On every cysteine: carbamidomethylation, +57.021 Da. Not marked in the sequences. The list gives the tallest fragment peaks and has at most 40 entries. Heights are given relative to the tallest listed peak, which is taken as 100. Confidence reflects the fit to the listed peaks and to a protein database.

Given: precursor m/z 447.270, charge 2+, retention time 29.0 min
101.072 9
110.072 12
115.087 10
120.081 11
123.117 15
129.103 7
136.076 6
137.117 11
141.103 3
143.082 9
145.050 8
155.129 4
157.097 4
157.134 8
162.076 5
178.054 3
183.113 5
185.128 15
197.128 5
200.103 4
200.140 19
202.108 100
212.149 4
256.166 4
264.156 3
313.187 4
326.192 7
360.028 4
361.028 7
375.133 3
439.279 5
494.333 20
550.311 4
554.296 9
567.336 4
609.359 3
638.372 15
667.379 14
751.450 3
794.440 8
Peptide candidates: {"AAIAQLNGK(+8)": "99%"}
Theoretical neutral mass: 892.5222 Da; Share of listed intensity explained: 23%; Cleavages seen: 7 of 8; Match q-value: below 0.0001; Source protein: RNA-binding protein 14 (RBM14, Q96PK6); Position in protein: 127-135
Fragment matches: 101.072 -> imm. Q, 115.087 -> a2, 137.117 -> y1-H2O, 143.082 -> b2, 155.129 -> y1, 212.149 -> y2, 256.166 -> b3, 326.192 -> y3, 439.279 -> y4, 550.311 -> y5-NH3, 567.336 -> y5, 638.372 -> y6, 751.450 -> y7

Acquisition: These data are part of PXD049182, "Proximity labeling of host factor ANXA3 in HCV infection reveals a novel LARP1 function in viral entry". Sample details: organism: Homo sapiens; hepatitis C virus; strain: Huh7.5; material: cell lysate streptavidin pull-down; extract: biotinylated proteins, streptavidin enrichment, in-gel trypsin digest. The digestion used trypsin. Instrument: Q Exactive; fragmentation: HCD.